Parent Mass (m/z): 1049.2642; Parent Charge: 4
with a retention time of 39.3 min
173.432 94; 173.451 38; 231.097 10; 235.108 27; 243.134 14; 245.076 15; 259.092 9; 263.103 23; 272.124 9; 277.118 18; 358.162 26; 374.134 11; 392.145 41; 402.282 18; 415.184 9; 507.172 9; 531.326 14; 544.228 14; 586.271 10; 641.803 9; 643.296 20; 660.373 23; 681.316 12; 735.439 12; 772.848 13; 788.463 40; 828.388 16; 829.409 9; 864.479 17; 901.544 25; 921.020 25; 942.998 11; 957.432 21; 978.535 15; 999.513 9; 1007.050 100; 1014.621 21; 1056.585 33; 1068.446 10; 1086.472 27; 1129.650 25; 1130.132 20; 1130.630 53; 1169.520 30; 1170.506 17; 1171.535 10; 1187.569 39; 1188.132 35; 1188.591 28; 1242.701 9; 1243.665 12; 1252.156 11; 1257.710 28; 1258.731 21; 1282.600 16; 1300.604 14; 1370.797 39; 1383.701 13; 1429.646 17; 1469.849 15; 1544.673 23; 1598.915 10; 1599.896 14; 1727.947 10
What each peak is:
- 402.282: y3 +VRK
- 531.326: y4 +E
- 660.373: y5 +E
- 788.463: y6 +K
- 901.544: y7 +I
- 1014.621: y8 +I
- 1129.650: y9 +D
- 1257.710: y10 +Q
- 1370.797: y11 +L
- 1469.849: y12 +V
- 735.439: y12++
- 1598.915: y13 +E
- 1727.947: y14 +E
- 864.479: y14++
- 921.020: y15++ +I
- 978.535: y16++ +D
- 1007.050: y17++ +G
- 1056.585: y18++ +V
- 1130.132: y19++ +F
- 1252.156: y21++ +ED
- 259.092: b2 +EE
- 681.316: b6
- 828.388: b7 +F
- 957.432: b8 +E
- 1086.472: b9 +E
- 1300.604: b11 +TL
- 1429.646: b12 +E
- 1544.673: b13 +D
- 772.848: b13++
- 1068.446: b9-H2O
- 1169.520: b10-H2O
- 1282.600: b11-H2O
- 641.803: b11-H2O++
- 231.097: a2
- 235.108: int DF-CO
- 243.134: int LE
- 245.076: int ED
- 263.103: int DF
- 272.124: int VGD
- 277.118: int FE
- 358.162: int LED
- 374.134: int EDF-H2O
- 392.145: int EDF
- 415.184: int GDIE
- 507.172: int DFED
- 1130.630: y19++ isotope
First choice: EETLAHFEETLEDFEDFVGDIEEVLQDIIKEEVRK
Chance of being right: 99%
Mods: none
Elemental formula: C186H285N43O67
Calculated monoisotopic mass: 4193.0216 Da
Precursor error: +1.5 ppm
Backbone bonds with an ion: 26 of 34
Protein: Polyribonucleotide nucleotidyltransferase (pnp, Q18BI4)
Protein positions: 275-309
Species: Clostridioides difficile
Precursor neutral mass: 4193.028 Da

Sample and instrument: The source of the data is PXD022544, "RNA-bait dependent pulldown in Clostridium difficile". Organism: Clostridioides difficile 630. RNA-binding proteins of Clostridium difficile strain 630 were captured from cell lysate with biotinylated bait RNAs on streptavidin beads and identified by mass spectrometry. Conditions of this sample: strain: 630; material: cell lysate; extract: RNA-bait pull-down eluate (streptavidin beads). Digestion: trypsin. For these measurements the instrument was Orbitrap Fusion and fragmentation was done by HCD.